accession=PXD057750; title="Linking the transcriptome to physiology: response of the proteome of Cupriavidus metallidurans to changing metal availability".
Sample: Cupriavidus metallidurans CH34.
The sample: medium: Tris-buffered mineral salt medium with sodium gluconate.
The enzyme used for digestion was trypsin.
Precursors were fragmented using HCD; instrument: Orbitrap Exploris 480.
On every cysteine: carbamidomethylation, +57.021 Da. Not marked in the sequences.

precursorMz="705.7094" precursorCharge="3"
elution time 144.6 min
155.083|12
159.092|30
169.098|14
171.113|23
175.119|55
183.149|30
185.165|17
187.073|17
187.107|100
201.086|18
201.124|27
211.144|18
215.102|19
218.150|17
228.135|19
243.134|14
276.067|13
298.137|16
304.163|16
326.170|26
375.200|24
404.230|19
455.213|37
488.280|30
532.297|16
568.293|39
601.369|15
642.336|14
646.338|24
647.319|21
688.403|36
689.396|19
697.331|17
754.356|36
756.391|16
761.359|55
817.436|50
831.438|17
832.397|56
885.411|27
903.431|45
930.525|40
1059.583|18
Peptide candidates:
* VAGMLQSLGQAEIESIIAER - 0.99
Modifications: none; Calculated monoisotopic mass: 2114.1042 Da; Error: +1.0 ppm; Cleavages seen: 11 of 19; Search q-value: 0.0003; Source protein: Heat shock protein (Hsp33-like) (hslO, Q1LPI2); Protein positions: 274-293; Taxon: Cupriavidus metallidurans; Precursor neutral mass: 2114.106 Da; Residues whose order the peaks leave open: V1-A2, M4-A11
Identified fragments: {"b2": 171.11, "y1": 175.12, "b3": 228.14, "y2": 304.16, "y3": 375.20, "y4": 488.28, "y5": 601.37, "y6": 688.40, "y7": 817.44, "y8": 930.53, "y9": 1059.58}